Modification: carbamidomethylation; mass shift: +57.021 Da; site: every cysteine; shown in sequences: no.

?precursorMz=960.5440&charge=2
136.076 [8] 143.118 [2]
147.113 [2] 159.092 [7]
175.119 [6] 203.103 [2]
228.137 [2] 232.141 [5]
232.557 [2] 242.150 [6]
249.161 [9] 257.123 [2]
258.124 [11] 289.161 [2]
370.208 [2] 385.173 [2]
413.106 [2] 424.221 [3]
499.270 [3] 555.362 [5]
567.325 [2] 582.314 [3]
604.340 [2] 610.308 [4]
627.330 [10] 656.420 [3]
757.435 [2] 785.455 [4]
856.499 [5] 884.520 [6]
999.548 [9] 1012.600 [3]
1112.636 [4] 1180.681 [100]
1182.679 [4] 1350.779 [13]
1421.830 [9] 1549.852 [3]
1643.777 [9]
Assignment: AWIQAGLPAGVLNLVQGGR - very strong
Calculated monoisotopic mass: 1919.0741 Da
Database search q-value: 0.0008
Stretches of unproven order: A1-W2, P8-A9, G10-V11, L12-Q16
Fragment annotation:
y1	175.12
y2	232.14
y3	289.16
y8	856.50
y10	1012.60
y12	1180.68
y14	1350.78
y15	1421.83
y16	1549.85
b2	258.12
b4	499.27
b6	627.33
b6-17	610.31
int(LN)	228.14
int(IQ)	242.15
int(QAG)	257.12
int(IQAG)	370.21
imm W	159.09

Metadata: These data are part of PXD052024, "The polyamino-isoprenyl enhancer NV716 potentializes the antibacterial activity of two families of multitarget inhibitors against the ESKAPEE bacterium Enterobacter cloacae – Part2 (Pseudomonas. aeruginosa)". The sample derives from Pseudomonas aeruginosa BWHPSA046. Sample conditions: strain: PAO1; material: total cell lysate; extract: streptavidin enrichment of desthiobiotin-clicked proteins. Peptides were generated by digestion with trypsin. Acquisition instrument: Q Exactive Plus. Note that fragments of known charge are reported as if singly charged.